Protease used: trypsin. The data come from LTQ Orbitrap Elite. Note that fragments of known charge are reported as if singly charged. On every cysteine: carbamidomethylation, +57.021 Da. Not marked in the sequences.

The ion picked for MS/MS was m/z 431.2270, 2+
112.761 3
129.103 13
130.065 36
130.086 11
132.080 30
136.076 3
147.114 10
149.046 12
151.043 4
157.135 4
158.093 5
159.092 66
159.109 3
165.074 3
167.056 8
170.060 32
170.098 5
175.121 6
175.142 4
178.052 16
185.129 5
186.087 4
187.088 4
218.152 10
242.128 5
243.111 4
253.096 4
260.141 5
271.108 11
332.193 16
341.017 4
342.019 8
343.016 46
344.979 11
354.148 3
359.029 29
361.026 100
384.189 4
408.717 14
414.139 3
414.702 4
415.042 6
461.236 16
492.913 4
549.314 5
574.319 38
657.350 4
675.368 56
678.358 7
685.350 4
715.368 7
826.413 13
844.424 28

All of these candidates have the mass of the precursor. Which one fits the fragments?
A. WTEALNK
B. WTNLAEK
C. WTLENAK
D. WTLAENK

C.

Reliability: confident, 99%
Annotation: 159.092 (W immonium) | 675.368 (y6+) | 574.319 (y5+) | 461.236 (y4+) | 332.193 (y3+) | 129.103 (y1-H2O+) | 130.086 (y1-NH3+) | 218.152 (y2+) | 147.114 (y1+) | 260.141 (a2+) | 657.350 (y6-H2O+)